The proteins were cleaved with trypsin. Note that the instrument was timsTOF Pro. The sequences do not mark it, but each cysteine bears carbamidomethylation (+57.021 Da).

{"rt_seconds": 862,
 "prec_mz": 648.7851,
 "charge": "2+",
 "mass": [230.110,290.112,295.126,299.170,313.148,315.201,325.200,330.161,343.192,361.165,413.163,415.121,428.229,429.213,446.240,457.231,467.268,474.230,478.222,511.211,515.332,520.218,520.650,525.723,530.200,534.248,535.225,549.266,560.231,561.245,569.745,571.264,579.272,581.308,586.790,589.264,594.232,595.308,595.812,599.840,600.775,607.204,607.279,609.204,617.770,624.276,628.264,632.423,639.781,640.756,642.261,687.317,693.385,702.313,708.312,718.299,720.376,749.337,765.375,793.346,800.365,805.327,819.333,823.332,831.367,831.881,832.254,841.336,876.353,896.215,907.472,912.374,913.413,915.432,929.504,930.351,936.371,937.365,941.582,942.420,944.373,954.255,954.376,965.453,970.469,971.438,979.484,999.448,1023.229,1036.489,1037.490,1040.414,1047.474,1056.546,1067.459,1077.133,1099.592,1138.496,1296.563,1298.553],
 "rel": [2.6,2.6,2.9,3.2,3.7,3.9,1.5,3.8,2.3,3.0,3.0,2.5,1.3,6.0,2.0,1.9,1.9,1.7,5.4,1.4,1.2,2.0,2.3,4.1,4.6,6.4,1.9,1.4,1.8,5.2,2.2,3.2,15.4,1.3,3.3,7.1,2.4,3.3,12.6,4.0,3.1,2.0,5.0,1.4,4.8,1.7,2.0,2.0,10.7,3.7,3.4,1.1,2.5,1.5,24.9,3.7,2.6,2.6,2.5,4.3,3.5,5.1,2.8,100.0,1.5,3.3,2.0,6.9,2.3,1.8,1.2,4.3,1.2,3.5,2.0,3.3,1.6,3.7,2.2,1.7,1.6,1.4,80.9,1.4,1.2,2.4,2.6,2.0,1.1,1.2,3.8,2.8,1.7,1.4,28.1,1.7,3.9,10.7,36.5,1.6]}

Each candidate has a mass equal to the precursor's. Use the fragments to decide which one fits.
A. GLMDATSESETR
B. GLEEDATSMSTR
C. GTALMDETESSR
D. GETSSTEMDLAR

C: GTALMDETESSR. Per candidate, the matched b and y ions number 3 for A, 0 for B, 14 for C and 0 for D.

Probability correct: 99%
Ion assignments:
mz,ion
230.110,b3
315.201,a4
343.192,b4
446.240,a5
474.230,b5
478.222,y4
525.723,y9-NH3(2+)
534.248,y9(2+)
561.245,y10-NH3(2+)
569.745,y10(2+)
571.264,b6-H2O
579.272,y5
589.264,b6
639.781,precursor-H2O(2+)
708.312,y6
718.299,b7
805.327,y7-H2O
819.333,b8
823.332,y7
936.371,y8-H2O
937.365,y8-NH3
954.376,y8
1067.459,y9
1138.496,y10
1296.563,precursor